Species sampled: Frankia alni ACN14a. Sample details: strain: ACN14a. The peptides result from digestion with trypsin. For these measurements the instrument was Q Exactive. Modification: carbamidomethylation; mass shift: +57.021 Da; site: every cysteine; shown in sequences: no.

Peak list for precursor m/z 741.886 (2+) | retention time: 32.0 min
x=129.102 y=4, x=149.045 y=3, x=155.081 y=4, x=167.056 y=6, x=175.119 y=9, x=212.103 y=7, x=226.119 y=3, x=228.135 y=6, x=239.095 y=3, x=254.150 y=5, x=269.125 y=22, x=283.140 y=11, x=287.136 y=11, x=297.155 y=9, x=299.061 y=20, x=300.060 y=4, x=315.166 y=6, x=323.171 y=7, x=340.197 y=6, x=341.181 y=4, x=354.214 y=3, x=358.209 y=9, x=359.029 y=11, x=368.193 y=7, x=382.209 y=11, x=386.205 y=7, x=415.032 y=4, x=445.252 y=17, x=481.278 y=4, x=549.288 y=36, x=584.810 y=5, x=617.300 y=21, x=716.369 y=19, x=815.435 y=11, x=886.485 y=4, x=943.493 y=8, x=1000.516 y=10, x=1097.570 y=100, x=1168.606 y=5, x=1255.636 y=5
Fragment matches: 175.119 = y1 +R, 445.252 = y5, 617.300 = y7 +GD, 716.369 = y8 +V, 815.435 = y9 +V, 943.493 = y11 +GA, 1000.516 = y12 +G, 1097.570 = y13 +P, 549.288 = y13^2+, 1168.606 = y14 +A, 584.810 = y14^2+, 1255.636 = y15 +S, 228.135 = b3 +AGV, 315.166 = b4 +S, 386.205 = b5 +A, 297.155 = b4-H2O, 368.193 = b5-H2O, 358.209 = a5, 155.081 = PG internal, 212.103 = PGG internal, 226.119 = APG internal, 283.140 = APGG internal, 382.209 = PGGAV internal, 481.278 = PGGAVV internal
Call: AGVSAPGGAVVGDAAAGR
How sure: 99%
Close rivals: none
Modified residues: none; Chemical formula: C61H103N21O22; Matched intensity: 74%; Bonds covered: 10 of 17; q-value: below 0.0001; From protein: 5'-3' exonuclease (FRAAL3760, Q0RJA9); Position in protein: 105-122; Species: Frankia alni